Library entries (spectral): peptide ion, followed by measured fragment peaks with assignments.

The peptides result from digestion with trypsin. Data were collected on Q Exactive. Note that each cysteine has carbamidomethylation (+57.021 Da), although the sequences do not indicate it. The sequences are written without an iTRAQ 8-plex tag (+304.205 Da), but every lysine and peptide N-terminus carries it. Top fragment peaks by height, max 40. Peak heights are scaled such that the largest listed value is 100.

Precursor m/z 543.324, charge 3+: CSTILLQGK
508.3342:100% (y2+)
766.4007:95% (b4+)
653.3160:76% (b3+)
879.4822:64% (b5+)
201.1826:60%
635.3036:53% (b3-H2O+)
451.3133:53% (y1+)
219.1915:52%
619.3638:34% (y3-NH3+)
465.2375:31% (b1+)
309.6932:31%
143.1009:30%
748.3875:29% (b4-H2O+)
636.3945:29% (y3+)
203.1828:26%
145.1088:25%
205.1898:23%
309.1518:23%
490.2896:23%
305.2071:21% (tag ion)
175.1183:20%
223.1996:20%
749.3777:19%
166.1012:19%
318.1579:17%
565.3517:17%
101.0710:15% (immonium Q)
141.1022:11%
738.4014:10% (a4+)
419.2496:10%
566.2788:10%
139.0863:10%
199.1793:10%
221.1936:10%
145.0989:9%
147.1072:9%
110.0713:9%
548.3634:8%
374.6970:7%
149.1156:7%
P(correct): 99%

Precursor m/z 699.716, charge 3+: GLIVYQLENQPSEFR
136.0754:100% (immonium Y)
588.3976:72% (b3+)
687.4652:59% (b4+)
475.3132:52% (b2+)
635.3129:45% (y5+)
110.0713:24%
322.1863:24% (y2+)
175.1186:23% (y1+)
362.2300:20% (b1+)
201.1826:20%
877.4128:18% (y7+)
101.0711:17% (immonium Q)
292.1282:16% (int YQ)
219.1928:16%
451.3135:16%
1006.4534:16% (y8+)
978.5856:15% (b6+)
418.2916:14%
159.0913:13%
447.3181:12% (a2+)
143.1003:11%
1119.5411:11% (y9+)
166.1013:11%
181.0961:11%
305.2079:11% (tag ion)
147.1077:10%
850.5280:10% (b5+)
226.0815:10%
145.1090:10%
102.0551:8% (immonium E)
130.0648:8%
560.4025:8% (a3+)
404.2769:8%
161.1102:7%
205.1892:7%
618.2855:7% (y5-NH3+)
203.1826:7%
243.1080:6% (int NQ)
139.0861:6%
763.3676:6% (y6+)
P(correct): 99%

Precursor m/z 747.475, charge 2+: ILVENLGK
418.2912:100% (b1+)
201.1825:57%
531.3751:43% (b2+)
305.2072:39% (tag ion)
143.1010:39%
219.1925:39%
1189.7426:35%
147.1080:32%
508.3347:30% (y2+)
1076.6567:29% (y7+)
451.3124:27% (y1+)
630.4420:27% (b3+)
203.1827:23%
141.0928:23%
145.1098:22%
205.1902:22%
223.2000:21%
145.0992:20%
149.1165:18%
552.3621:18%
390.2981:18% (a1+)
221.1947:17%
428.1763:17%
864.5057:16% (y5+)
139.0862:16%
175.1188:15%
561.3231:15%
873.5353:14%
110.0712:14%
141.1022:14%
136.0752:13%
759.4319:12%
963.5657:12% (y6+)
735.4583:11% (y4+)
760.4255:11%
166.1014:11%
621.4146:10% (y3+)
304.2231:10%
165.1176:9%
161.1102:9%
P(correct): 99%

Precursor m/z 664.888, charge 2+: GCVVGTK
1024.5757:100%
201.1807:87%
205.1896:73%
522.2636:68% (b2+)
203.1837:65%
720.3973:61% (b4+)
621.3267:61% (b3+)
219.1931:57%
609.3792:50% (y3+)
223.2006:48%
362.2288:48% (b1+)
221.1936:43%
494.2653:37% (a2+)
143.1015:37%
593.3331:36% (a3+)
147.1095:35%
451.3135:33% (y1+)
149.1162:32%
139.0867:31%
145.1090:29%
708.4503:18% (y4+)
305.2093:17% (tag ion)
431.2494:16%
1182.6705:16%
878.4564:13% (b6+)
896.4760:12%
777.4152:12% (b5+)
594.3520:12%
461.6712:10%
163.6278:10%
232.1097:10%
552.3579:10% (y2+)
P(correct): 90%

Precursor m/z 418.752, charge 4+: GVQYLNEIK
451.3141:100% (y1+)
362.2299:83% (b1+)
136.0755:80% (immonium Y)
589.3564:51% (b3+)
461.2986:36% (b2+)
201.1827:34%
219.1930:29%
752.4182:26% (b4+)
153.1086:24%
110.0713:22%
102.0550:17% (immonium E)
149.0231:17%
143.1003:15%
244.0914:15% (int NE)
145.1092:14%
433.3044:13% (a2+)
101.0711:13% (immonium Q)
434.2504:13%
249.1591:12%
205.1904:11%
203.1835:10%
226.0819:10% (int NE-H2O)
147.1075:9%
305.2096:9% (tag ion)
564.3957:8% (y2+)
547.3378:8%
228.1336:8% (int VQ)
509.2954:8%
295.1812:7%
129.0656:7%
216.0974:7% (int NE-CO)
221.1933:7%
129.1021:7%
223.1998:7%
141.1019:6%
166.1013:6%
450.3110:6%
215.1212:6%
130.0861:6%
598.3809:6%
P(correct): 99%

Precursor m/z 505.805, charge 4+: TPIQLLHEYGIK
388.2460:100%
110.0713:87% (immonium H)
451.3139:80% (y1+)
406.2563:74% (b1+)
153.1081:50%
183.1488:42% (int PI-CO)
201.1826:41%
219.1922:32%
362.2296:29%
621.4198:20% (y3+)
305.2055:19%
784.4801:18% (y4+)
166.1013:15%
143.1006:15%
267.1082:15% (int HE)
339.2035:15%
145.1097:14%
180.6290:14%
211.1430:13% (int PI)
243.1521:13%
101.0711:13% (immonium Q)
452.3112:12%
205.1895:12%
147.1081:12%
694.3975:11% (y9-NH3++)
242.1491:11% (int IQ)
913.5215:11% (y5+)
554.3425:10% (b7++)
194.6267:10%
618.8604:10% (b8++)
604.3094:10%
744.4490:10% (b4+)
380.1905:9% (int LHE)
564.3974:9% (y2+)
136.0752:9% (immonium Y)
239.1135:9% (int HE-CO)
857.5284:9% (b5+)
251.1486:9% (int LH)
387.2425:8%
970.6088:8% (b6+)
P(correct): 99%